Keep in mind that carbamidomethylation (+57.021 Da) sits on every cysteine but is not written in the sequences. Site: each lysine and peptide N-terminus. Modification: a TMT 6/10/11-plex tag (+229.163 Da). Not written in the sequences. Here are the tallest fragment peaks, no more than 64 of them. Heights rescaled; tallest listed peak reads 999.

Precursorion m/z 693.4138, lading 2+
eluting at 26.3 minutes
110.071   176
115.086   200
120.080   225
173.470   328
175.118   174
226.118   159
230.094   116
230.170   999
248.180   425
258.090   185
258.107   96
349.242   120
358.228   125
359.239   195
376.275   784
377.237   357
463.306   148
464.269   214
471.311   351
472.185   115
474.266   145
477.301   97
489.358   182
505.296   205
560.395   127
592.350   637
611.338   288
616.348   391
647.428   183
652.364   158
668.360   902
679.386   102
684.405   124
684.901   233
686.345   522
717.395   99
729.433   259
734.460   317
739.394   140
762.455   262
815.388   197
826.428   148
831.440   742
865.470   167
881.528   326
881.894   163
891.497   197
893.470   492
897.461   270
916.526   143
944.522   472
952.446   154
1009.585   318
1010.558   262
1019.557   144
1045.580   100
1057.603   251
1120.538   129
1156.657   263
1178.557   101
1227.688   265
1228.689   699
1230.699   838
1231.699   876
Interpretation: FQFSSALK
Match probability: 99%
Mods: only the fixed ones | Chemical formula: C60[13C]8H106N12[15N]2O16 | Calculated monoisotopic mass: 1384.8120 Da | Precursor mass error: +0.7 ppm | Share of listed intensity explained: 29% | Cleavages seen: 7 of 7 | Organism: Chaetomium thermophilum | Precursor neutral mass: 1384.813 Da | Residues the ladder does not order: none
Fragment annotation: imm F (120.08); tag ion (230.17); a1 (349.24); y1 (376.28); b1 (377.24); a2 (477.30); y2 (489.36); b2 (505.30); y3 (560.40); y4 (647.43); b3 (652.36); prec-18^2 (684.41); prec-17^2 (684.90); y5 (734.46); b4 (739.39); b5 (826.43); y6 (881.53); b6 (897.46); y7 (1009.59)

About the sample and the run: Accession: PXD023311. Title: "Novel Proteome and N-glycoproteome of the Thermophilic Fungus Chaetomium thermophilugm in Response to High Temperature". The sample analysed here came from Thermochaetoides thermophila. Sample details: strain: CGMCC 3.17990; material: mycelium; medium: CCM medium; time: 3 days growth; temperature: 30, 50 and 55 °C mixed in one TMT set; fraction: 12. Peptides were generated by digestion with trypsin. Fragmentation: HCD; instrument: Q Exactive Plus.